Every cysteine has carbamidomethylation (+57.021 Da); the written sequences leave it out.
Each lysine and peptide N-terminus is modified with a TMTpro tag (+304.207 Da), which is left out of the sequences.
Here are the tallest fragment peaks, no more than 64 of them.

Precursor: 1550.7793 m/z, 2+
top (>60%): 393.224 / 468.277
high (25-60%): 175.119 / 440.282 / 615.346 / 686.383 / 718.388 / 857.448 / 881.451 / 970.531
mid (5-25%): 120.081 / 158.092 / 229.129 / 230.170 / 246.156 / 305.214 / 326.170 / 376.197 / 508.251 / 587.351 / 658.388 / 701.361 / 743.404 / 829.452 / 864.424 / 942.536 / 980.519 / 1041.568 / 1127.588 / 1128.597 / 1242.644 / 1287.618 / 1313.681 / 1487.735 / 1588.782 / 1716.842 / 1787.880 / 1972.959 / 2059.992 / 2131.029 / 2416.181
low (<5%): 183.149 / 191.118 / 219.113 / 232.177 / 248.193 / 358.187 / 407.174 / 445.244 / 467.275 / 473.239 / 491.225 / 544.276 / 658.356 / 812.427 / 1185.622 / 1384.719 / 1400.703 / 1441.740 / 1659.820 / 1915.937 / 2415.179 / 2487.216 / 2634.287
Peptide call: YFAGNLASGGAAGATSLCFVYPLDFAR
How sure: 0.99
Precursor mass error: -0.3 ppm
Share of listed intensity explained: 95%
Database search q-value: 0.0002
Measured neutral mass: 3099.544 Da
Residues whose order the peaks leave open: P22-L23
Peak labels:
y3 393.224
b1 468.277
b5 857.448
y6 718.388
b2 615.346
a1 440.282
b6 970.531
b3 686.383
y7 881.451
y1 175.119
b7 1041.568
tag ion 305.214
b4 743.404
a2 587.351
b8 1128.597
a6 942.536
a5 829.452
internal PLD 326.170
y4 508.251
y15 1716.842
y9 1127.588
y20 2059.992
y10 1287.618
y8 980.519
y6-NH3 701.361
Imm-F 120.081
y19 1972.959
b11 1313.681
b10 1242.644
a3 658.388
y21 2131.029
y12 1487.735
y16 1787.880
y1-NH3 158.092
y7-NH3 864.424
y13 1588.782
y2-NH3 229.129
y2 246.156
y24 M+1 2416.181
y3-NH3 376.197
y11 1400.703
y4-NH3 491.225
b12 1384.719
internal FA 219.113
b9 1185.622
internal PLDF 473.239
y18 1915.937
internal PLDFA 544.276
internal FA-CO 191.118
y14 1659.820
internal CFV 407.174
b13 1441.740
y24 2415.179

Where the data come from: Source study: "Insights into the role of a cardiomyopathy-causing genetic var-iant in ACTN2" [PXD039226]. Taxonomy: Mus musculus. Sample conditions: strain: C57BL/6J; material: embryonic heart ventricle; time: embryonic day 15.5; multiplexed genotypes: wild type and homozygous Actn2 p.Met228Thr (6 each). The digest was prepared with trypsin. The spectra were recorded on Q Exactive HF.